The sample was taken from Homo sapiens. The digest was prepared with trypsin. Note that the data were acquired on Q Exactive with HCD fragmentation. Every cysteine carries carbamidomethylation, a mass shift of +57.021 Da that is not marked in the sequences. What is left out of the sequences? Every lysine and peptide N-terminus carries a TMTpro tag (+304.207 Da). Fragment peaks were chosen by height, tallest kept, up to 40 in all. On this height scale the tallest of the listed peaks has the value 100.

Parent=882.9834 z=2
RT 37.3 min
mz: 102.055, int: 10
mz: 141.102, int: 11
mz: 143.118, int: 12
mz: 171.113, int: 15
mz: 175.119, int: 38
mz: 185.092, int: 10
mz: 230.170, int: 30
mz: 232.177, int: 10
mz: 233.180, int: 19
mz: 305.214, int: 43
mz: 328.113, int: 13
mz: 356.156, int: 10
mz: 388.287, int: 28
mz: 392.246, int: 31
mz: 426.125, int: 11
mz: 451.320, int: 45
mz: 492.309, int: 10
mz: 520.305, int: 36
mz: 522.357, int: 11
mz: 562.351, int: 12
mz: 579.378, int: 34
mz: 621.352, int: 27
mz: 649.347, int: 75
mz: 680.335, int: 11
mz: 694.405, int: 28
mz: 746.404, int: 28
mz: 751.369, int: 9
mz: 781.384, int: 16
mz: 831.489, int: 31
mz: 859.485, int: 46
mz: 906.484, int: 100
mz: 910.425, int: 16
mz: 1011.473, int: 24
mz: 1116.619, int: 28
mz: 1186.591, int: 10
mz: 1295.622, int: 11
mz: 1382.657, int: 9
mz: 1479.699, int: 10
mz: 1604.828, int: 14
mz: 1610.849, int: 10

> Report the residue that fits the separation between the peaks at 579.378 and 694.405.
The gap amounts to 115.027; the matching residue is aspartate (D) at residue mass 115.027.

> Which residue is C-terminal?
Lysine, symbol K.

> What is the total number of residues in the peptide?
10 residues.

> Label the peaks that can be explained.
mz,ion
451.32,y1 +K
579.38,y2 +Q
694.41,y3 +D
906.48,y5 +PD
1116.62,y7 +PI
392.25,b1 +S
520.31,b2 +Q
649.35,b3 +E
746.40,b4 +P
859.49,b5 +I
1186.59,b8 +PDD
562.35,y2-NH3
492.31,a2
621.35,a3
831.49,a5
328.11,internal PDD
102.06,imm E
305.21,whole tag

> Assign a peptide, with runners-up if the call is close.
1) SQEPIPDDQK, very high, 99%

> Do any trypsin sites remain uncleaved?
None were missed.

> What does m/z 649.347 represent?
m/z 649.347 is due to b3, that is, the first 3 residues (SQE), charge 1+.

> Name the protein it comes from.
Protein LYRIC (MTDH, Q86UE4), residues 415 to 424.

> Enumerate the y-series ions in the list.
y1, y2, y3, y5 and y7.